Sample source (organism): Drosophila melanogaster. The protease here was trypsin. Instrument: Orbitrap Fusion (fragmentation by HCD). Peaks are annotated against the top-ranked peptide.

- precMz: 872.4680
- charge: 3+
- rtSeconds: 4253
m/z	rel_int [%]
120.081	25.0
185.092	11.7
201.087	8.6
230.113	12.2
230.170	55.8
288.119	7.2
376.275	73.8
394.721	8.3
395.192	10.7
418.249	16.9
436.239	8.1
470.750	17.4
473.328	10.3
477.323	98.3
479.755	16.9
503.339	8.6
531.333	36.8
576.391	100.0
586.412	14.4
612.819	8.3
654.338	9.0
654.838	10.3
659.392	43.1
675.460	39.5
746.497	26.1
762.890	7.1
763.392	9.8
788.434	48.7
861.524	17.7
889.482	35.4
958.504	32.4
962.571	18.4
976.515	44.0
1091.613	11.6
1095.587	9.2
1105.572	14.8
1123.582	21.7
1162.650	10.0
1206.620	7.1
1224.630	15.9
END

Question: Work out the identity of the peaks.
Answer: 376.28 [y1], 477.32 [y2], 576.39 [y3], 675.46 [y4], 746.50 [y5], 861.52 [y6], 962.57 [y7], 1091.61 [y8], 1162.65 [y9], 418.25 [b2], 531.33 [b3], 659.39 [b4], 788.43 [b5], 889.48 [b6], 976.52 [b7], 1123.58 [b8], 1224.63 [b9], 958.50 [b7-H2O], 1105.57 [b8-H2O], 1206.62 [b9-H2O], 503.34 [a3], 1095.59 [a8], 201.09 [int. AE], 230.11 [int. TQ], 288.12 [int. TDA], 120.08 [imm(F)], 230.17 [whole tag]

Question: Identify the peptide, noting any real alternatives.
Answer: [+229.1629]-STIQETSFTTQAETDAVVTK[+229.1629]
P(correct): 0.99
Other candidates: none found

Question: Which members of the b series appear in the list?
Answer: b2, b3, b4, b5, b6, b7, b8 and b9.

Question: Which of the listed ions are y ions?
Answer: y1, y2, y3, y4, y5, y6, y7, y8 and y9.

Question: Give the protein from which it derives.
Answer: Uncharacterized protein, isoform K (Dmel\CG10508, M9PFU5), residues 136 to 155; it is shared, with other genes numbering 2.

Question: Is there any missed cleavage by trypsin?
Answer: No, none.